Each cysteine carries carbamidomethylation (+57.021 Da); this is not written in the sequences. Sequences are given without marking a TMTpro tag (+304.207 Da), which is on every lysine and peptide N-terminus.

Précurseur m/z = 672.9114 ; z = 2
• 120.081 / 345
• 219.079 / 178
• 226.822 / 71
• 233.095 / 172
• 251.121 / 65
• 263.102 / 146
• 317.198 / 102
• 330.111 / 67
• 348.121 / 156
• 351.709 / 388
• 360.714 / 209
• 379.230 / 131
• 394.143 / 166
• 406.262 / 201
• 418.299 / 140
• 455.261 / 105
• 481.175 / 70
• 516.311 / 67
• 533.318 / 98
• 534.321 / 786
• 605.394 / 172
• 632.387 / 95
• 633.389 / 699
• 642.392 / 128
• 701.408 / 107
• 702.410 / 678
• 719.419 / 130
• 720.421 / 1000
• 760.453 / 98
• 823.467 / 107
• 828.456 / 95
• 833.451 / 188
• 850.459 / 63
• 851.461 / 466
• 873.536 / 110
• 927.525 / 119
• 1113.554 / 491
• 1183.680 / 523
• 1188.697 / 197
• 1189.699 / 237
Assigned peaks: 418.299 b1+ | 455.261 y4-NH3+ | 642.392 y6+ | 760.453 b5+ | 828.456 y8+ | 873.536 b6+ | 927.525 y9+
Sequences that fit:
1. LVGEGLPSLR - very likely
Mods: only the fixed ones
Formula: C54[13C]7H106N14[15N]2O17
Explained intensity: 8%
Backbone bonds with an ion: 5 of 9
From protein: Chaperone protein DnaJ (dnaJ, Q6MNG0)
Position in protein: 313-322
Organism: Bdellovibrio bacteriovorus
Measured neutral mass: 1343.808 Da
Order not fixed by the main ion series: G3-E4, P7-R10

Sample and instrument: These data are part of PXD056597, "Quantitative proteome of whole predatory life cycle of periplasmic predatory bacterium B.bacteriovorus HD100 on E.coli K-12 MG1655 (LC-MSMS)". The sample derives from Bdellovibrio bacteriovorus HD100. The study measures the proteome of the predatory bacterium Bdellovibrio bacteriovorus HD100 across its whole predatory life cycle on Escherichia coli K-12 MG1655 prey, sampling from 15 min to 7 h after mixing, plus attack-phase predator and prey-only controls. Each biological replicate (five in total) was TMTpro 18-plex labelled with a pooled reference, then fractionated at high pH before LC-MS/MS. Experimental condition: strain: HD100 and K-12 MG1655; material: cell pellet; genotype: wild type; medium: Ca/HEPES buffer. Proteins were cut into peptides with trypsin. The experiment used Orbitrap Fusion Lumos as its mass spectrometer.